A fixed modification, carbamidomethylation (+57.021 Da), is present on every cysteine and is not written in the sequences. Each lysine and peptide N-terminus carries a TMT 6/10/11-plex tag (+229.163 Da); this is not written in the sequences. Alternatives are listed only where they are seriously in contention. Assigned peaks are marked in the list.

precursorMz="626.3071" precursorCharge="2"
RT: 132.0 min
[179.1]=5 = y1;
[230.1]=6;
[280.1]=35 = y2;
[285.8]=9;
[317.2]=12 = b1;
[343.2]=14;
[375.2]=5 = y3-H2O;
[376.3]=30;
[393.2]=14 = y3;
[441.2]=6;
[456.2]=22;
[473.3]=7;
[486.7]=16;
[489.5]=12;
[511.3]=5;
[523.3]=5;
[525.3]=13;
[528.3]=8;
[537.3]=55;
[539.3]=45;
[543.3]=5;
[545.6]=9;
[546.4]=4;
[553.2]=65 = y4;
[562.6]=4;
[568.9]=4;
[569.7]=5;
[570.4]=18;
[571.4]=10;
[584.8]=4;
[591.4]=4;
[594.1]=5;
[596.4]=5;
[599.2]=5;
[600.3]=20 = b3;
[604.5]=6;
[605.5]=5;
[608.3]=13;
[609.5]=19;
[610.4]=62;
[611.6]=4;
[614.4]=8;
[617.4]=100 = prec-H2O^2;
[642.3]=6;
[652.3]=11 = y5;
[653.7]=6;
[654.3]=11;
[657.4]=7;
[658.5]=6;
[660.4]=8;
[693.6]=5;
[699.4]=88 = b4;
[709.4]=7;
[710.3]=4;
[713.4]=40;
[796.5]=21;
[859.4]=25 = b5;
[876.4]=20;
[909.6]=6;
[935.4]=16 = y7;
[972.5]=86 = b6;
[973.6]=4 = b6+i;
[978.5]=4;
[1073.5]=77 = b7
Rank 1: SPWVCLTC (almost certain, 99%)
Modifications: only the fixed ones
Theoretical neutral mass: 1250.5991 Da
Matched intensity: 48%
Cleavage: one end was not made by the enzyme

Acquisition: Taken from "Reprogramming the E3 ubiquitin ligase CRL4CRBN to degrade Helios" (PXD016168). Origin (species): Homo sapiens. Experimental condition: run type: fraction series; strain: Jurkat; material: cells; health: T-cell acute lymphoblastic leukemia cell line; time: 4 hours; tmt channels: vehicle (DMSO) x3, ALV1 1 µM, ALV2 1 µM; fraction: 4. The peptides result from digestion with trypsin. The measurements used Orbitrap Fusion Lumos as the mass spectrometer and CID for fragmentation. MS2 resolution: low (0.5 m/z tolerance).